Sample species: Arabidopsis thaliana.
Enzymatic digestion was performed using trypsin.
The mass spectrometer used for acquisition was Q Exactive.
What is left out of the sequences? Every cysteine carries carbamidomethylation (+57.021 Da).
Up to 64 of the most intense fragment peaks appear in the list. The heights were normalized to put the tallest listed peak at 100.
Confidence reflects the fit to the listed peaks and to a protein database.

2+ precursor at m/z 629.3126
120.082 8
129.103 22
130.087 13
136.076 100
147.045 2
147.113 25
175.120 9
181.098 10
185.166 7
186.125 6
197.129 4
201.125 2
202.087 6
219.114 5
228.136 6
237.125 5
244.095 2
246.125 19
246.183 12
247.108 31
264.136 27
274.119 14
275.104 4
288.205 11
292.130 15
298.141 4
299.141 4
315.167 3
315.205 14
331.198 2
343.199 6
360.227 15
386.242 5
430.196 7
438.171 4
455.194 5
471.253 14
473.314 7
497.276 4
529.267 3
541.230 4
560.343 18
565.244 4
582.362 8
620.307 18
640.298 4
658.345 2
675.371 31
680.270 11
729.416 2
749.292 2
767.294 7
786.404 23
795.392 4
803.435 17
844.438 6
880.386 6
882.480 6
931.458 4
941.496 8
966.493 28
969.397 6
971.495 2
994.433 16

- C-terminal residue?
  K = lysine.

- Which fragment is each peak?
  y(1): 147.113
y(2): 246.183
y(3): 360.227
y(4): 473.314
y(5): 560.343
y(6): 675.371
y(7): 803.435
y(8): 966.493
b(2): 292.130
b(3): 455.194
y(1)-H2O: 129.103
y(1)-NH3: 130.087
y(3)-NH3: 343.199
y(6)-NH3: 658.345
y(7)-NH3: 786.404
b(2)-H2O: 274.119
b(2)-NH3: 275.104
b(3)-NH3: 438.171
b(4)-H2O: 565.244
b(5)-H2O: 680.270
b(6)-H2O: 767.294
b(7)-H2O: 880.386
b(8)-H2O: 994.433
a(2): 264.136
precursor-H2O 2+: 620.307
int(SL): 201.125
int(LN): 228.136
int(QD): 244.095
int(SLN): 315.167
int(DSLN): 430.196
imm Y: 136.076

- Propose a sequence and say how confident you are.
  QYYQDSLNVK (confident, 99%)

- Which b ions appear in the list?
  b2 and b3.

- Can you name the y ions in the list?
  y1, y2, y3, y4, y5, y6, y7 and y8.

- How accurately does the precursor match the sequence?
  The expected m/z is 629.3091, making the error +5.5 ppm.

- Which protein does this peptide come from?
  (thale cress) hypothetical protein (AT9943_LOCUS17657, A0A7G2F3V5), residues 151 to 160; number of other genes with the same peptide: 9.